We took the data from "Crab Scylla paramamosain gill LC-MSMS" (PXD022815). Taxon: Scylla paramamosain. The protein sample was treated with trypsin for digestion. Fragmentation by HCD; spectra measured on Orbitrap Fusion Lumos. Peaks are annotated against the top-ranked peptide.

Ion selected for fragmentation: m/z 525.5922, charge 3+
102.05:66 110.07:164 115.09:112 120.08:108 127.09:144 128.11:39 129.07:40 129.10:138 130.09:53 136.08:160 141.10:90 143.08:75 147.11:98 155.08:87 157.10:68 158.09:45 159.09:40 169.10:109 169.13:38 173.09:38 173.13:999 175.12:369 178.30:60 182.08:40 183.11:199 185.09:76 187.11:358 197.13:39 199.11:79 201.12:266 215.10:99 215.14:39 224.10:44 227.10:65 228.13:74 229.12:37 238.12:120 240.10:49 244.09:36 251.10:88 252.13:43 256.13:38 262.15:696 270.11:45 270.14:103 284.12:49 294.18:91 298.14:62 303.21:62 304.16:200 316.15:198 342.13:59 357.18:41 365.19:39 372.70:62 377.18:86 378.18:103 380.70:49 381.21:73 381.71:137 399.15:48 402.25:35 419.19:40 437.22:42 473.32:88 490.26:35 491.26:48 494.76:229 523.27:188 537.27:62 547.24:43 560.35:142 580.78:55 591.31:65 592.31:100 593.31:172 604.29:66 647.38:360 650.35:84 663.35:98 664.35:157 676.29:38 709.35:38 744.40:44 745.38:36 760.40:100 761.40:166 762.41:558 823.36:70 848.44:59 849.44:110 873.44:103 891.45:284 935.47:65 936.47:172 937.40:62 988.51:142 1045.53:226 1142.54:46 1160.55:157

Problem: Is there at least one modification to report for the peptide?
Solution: None to report.

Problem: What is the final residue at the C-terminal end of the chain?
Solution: The residue is arginine (R).

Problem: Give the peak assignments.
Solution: 175.12 is y1 +R | 303.21 is y2 +K | 473.32 is y4 +GI | 560.35 is y5 +S | 647.38 is y6 +S | 762.41 is y7 +D | 381.71 is y7++ | 891.45 is y8 +E | 988.51 is y9 +P | 494.76 is y9++ | 1045.53 is y10 +G | 523.27 is y10++ | 1160.55 is y11 +D | 580.78 is y11++ | 201.12 is b2 +SL | 316.15 is b3 +D | 158.09 is y1-NH3 | 744.40 is y7-H2O | 745.38 is y7-NH3 | 372.70 is y7-H2O++ | 873.44 is y8-H2O | 437.22 is y8-H2O++ | 1142.54 is y11-H2O | 183.11 is b2-H2O | 298.14 is b3-H2O | 173.13 is a2 | 127.09 is int GP-CO | 155.08 is int GP | 187.11 is int DV-CO | 199.11 is int PE-CO | 215.10 is int DV | 227.10 is int PE | 229.12 is int LD | 270.11 is int DGP | 284.12 is int GPE | 342.13 is int PED | 399.15 is int DGPE | 102.05 is imm(E)

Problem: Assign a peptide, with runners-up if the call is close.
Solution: {"SLDVDGPEDSSGIKR": 0.99}

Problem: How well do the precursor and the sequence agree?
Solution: Error -2.3 ppm vs. calculated m/z 525.5934.

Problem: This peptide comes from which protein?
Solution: palmitoyl-protein hydrolase (O3P69_002570, A0AAW0UNW6), residues 77 to 91.

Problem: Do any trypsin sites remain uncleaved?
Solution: 1, namely after K14.

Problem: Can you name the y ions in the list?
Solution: y1, y2, y4, y5, y6, y7, y8, y9, y10 and y11.